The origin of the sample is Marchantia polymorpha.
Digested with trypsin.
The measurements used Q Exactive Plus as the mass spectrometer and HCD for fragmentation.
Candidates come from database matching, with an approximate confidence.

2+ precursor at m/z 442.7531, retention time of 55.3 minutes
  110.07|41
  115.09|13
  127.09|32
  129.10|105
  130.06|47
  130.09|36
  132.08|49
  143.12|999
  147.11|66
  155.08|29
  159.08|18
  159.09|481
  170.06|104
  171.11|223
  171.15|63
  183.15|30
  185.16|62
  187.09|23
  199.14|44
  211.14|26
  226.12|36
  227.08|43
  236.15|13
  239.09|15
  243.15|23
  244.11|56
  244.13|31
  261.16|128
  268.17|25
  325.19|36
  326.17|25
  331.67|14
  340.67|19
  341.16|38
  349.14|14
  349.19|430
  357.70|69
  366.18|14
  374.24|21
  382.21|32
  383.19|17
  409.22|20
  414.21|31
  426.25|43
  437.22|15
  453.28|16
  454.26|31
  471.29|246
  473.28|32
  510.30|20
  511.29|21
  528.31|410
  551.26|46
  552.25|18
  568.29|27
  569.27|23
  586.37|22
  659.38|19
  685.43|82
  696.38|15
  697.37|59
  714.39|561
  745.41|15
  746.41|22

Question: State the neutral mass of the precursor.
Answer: Neutral mass = 2 × (m/z − 1.00728) = 883.492 Da.

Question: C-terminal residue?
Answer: The residue is lysine (K).

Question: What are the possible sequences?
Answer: AVWGPLNK
Posterior probability: 0.99
Could also be: nothing close

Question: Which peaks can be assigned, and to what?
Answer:
y1 +K	147.11
y2 +N	261.16
y3 +L	374.24
y4 +P	471.29
y4²⁺	236.15
y5 +G	528.31
y6 +W	714.39
y6²⁺	357.70
b2 +AV	171.11
b4 +WG	414.21
y1-H2O	129.10
y1-NH3	130.09
y2-H2O	243.15
y2-NH3	244.13
y4-H2O	453.28
y5-NH3	511.29
y6-NH3	697.37
y6-NH3²⁺	349.19
a2	143.12
int. GP-CO	127.09
int. GP	155.08
int. PL-CO	183.15
int. PL	211.14
int. WG	244.11
int. GPL	268.17
int. PLN	325.19
int. WGP	341.16
int. GPLN	382.21
imm W	159.09